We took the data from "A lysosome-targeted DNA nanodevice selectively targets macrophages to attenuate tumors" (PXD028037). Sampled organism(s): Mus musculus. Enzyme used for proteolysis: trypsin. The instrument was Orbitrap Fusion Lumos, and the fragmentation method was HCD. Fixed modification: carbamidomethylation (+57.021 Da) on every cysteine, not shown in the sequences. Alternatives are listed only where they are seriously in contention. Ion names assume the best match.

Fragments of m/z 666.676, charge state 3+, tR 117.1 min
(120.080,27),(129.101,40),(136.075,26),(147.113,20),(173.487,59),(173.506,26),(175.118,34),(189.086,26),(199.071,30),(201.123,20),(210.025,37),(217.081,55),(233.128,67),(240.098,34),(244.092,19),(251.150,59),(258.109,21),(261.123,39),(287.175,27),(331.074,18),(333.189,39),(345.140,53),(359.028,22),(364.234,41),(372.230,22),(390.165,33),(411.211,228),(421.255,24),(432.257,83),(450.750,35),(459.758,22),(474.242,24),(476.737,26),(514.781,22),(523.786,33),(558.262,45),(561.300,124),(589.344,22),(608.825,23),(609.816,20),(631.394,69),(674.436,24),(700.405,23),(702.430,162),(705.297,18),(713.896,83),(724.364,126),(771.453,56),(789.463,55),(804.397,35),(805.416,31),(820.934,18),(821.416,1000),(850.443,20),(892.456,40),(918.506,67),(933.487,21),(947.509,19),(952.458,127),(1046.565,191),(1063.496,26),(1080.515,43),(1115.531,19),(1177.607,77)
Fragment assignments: 136.075 (immonium Y), 175.118 (y1), 189.086 (internal SE-CO), 199.071 (internal SE-H2O), 217.081 (internal SE), 233.128 (internal PY-CO), 240.098 (internal EQ-H2O), 251.150 (b2), 258.109 (internal EQ), 261.123 (internal PY), 333.189 (y3), 345.140 (internal SEQ), 364.234 (b3), 390.165 (internal PYE), 411.211 (y7²⁺), 421.255 (b4), 432.257 (y4), 450.750 (b9-H2O²⁺), 459.758 (b9²⁺), 476.737 (y8²⁺), 514.781 (b10-H2O²⁺), 523.786 (b10²⁺), 561.300 (y5), 631.394 (b6), 674.436 (a7), 702.430 (b7), 724.364 (y6), 771.453 (b8-H2O), 789.463 (b8), 804.397 (y7-NH3), 821.416 (y7), 918.506 (b9), 952.458 (y8), 1046.565 (b10), 1063.496 (y9-NH3), 1080.515 (y9), 1177.607 (b11)
Sequence: LHIGPLASEQMPYEVASR
Assignment confidence: 0.99
Modifications: none; Elemental formula: C88H140N24O27S; Theoretical neutral mass: 1997.0040 Da; Share of listed intensity explained: 81%; Bond coverage: 14 of 17; From protein: Transmembrane protein 106A (Tmem106a, Q8VC04); Protein positions: 180-197; Species: Mus musculus